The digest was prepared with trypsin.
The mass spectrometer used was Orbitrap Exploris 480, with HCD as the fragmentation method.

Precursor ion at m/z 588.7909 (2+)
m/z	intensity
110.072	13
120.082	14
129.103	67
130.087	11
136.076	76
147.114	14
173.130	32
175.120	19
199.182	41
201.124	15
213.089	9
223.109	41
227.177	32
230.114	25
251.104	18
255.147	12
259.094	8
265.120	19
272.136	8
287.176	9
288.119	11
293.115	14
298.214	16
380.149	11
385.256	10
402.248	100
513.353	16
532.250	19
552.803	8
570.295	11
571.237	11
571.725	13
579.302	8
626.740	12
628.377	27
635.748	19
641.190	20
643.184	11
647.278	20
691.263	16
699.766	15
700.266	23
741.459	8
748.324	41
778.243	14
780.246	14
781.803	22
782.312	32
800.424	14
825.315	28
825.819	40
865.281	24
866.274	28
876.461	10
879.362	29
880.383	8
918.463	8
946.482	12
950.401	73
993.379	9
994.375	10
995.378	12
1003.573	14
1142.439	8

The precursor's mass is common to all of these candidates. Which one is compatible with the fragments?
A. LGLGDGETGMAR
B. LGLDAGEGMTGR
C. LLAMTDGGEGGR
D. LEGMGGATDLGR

Chosen: C (LLAMTDGGEGGR).

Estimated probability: 99%
Fragment ions:
950.401,y10
748.324,y8
199.182,a2
227.177,b2
879.362,y9
647.278,y7
175.120,y1
532.250,y6
298.214,b3
272.136,y3-NH3